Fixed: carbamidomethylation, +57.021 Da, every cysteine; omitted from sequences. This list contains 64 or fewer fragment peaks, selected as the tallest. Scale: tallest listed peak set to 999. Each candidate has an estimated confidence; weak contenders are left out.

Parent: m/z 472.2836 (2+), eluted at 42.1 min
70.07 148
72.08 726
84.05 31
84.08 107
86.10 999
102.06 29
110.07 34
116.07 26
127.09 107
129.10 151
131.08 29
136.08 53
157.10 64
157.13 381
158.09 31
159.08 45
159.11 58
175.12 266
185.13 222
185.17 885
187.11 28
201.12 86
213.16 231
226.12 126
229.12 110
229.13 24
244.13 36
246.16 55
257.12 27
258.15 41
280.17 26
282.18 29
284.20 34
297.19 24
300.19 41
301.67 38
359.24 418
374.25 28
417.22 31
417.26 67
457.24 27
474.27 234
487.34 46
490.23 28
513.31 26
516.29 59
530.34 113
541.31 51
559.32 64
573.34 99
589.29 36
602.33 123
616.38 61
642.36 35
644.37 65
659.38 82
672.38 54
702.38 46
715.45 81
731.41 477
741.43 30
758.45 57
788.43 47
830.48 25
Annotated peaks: Imm-V = 72.08, Imm-L/I = 86.10, int. SA-CO = 131.08, int. LA-CO = 157.13, y1-NH3 = 158.09, int. SA = 159.08, int. VS-CO = 159.11, y1 = 175.12, int. LA = 185.13, a2 = 185.17, int. VS = 187.11, int. N(+0.98)L-CO = 201.12, b2 = 213.16, int. N(+0.98)L = 229.12, y2-NH3 = 229.13, y2 = 246.16, int. VSA = 258.15, b3-H2O = 282.18, b3 = 300.19, y3 = 359.24, y4-NH3 = 457.24, y4 = 474.27, y5 = 573.34, y6 = 644.37, y7 = 731.41, y8 = 830.48
Best candidate: LVSAVN(+0.98)LAR (prob. 99%)
Modifications: deamidation on N6
Chemical formula: C41H74N12O13
Cleavages seen: 8 of 8
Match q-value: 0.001
Protein: AMP phosphorylase (MMP0327, Q6M0E4)
Precursor neutral mass: 942.553 Da
Order not fixed by the main ion series: none

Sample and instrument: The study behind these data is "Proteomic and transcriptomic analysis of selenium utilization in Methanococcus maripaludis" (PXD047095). Species sampled: Methanococcus maripaludis. The study asks which genes and proteins of the methanogenic archaeon Methanococcus maripaludis respond to selenium supply. Five replicate cultures grown with selenite (culture 0) were serially passaged eight times in selenium-free medium (cultures 1 to 8), and the proteome and transcriptome of selenium-adequate and selenium-depleted cells were compared. Selenium sources and putative transporter mutants were further tested with a reporter strain. Recorded for this sample: strain: JJ (DSM 2067); genome: CP026606; material: cells; medium: McSe medium. For digestion, trypsin was used. Fragmentation by HCD; spectra measured on Q Exactive.